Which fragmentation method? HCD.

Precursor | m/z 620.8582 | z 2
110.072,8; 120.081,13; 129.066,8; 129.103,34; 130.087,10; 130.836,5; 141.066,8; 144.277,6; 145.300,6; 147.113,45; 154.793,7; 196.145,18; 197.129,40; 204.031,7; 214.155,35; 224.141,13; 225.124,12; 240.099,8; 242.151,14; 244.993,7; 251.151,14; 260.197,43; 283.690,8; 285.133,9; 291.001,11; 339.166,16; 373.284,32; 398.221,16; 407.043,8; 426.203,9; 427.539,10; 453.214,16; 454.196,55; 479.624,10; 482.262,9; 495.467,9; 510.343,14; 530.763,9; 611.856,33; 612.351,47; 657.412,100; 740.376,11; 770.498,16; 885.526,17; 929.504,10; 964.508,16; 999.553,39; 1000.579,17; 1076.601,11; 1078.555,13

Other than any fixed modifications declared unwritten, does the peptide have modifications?
No modifications to list.

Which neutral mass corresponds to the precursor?
1239.702 Da; that is (m/z − 1.00728) times 2.

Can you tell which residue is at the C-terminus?
Lysine, symbol K.

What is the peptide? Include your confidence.
QLNDIFHLLK
Estimated probability: 99%
Close rivals: none close

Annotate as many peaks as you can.
657.412 is y5; 454.196 is b4-NH3; 612.351 is precursor-NH3(2+); 147.113 is y1; 260.197 is y2; 214.155 is a2; 129.103 is y1-H2O; 611.856 is precursor-H2O(2+); 373.284 is y3; 885.526 is y7; 453.214 is b4-H2O; 339.166 is b3-NH3; 770.498 is y6; 398.221 is IFH internal; 510.343 is y4; 242.151 is b2; 251.151 is HL internal; 224.141 is b2-H2O; 120.081 is imm(F); 225.124 is b2-NH3; 1076.601 is b9-H2O; 130.087 is y1-NH3; 426.203 is b7-NH3(2+); 482.262 is b8-H2O(2+); 110.072 is imm(H)